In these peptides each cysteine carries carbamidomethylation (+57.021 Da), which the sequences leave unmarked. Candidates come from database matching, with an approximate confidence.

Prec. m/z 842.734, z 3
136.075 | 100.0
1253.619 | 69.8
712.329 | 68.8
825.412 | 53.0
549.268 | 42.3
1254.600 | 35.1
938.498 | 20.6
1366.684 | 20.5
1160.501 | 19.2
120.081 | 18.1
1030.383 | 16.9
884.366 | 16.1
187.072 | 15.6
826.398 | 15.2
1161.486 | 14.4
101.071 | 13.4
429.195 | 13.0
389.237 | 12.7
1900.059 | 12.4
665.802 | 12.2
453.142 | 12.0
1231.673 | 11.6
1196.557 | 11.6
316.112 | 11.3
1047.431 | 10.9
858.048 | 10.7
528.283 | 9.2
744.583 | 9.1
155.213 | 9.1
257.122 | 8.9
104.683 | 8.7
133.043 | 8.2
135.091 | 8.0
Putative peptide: FICNEGYYLIGEEILYCELK
Conf.: fairly high
Next best: none
Modifications: only the fixed ones
Theoretical neutral mass: 2525.1858 Da
Matched intensity: 60%
Protein match: Membrane cofactor protein (CD46, P15529)
Species: Homo sapiens
Observed mass: 2525.180 Da
Matched peaks:
y3 389.237
y4 549.268
y5 712.329
y6 825.412
y7 938.498
y11 1366.684
b9 1160.501
b8-17 1030.383
int(EG) 187.072
int(GEE) 316.112
int(IGEE) 429.195
int(YCE) 453.142
imm(F) 120.081
imm(C(cam)) 133.043
imm(Y) 136.075

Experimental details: Sample origin: Homo sapiens. Sample details: fraction: 02. Which fragmentation method? HCD.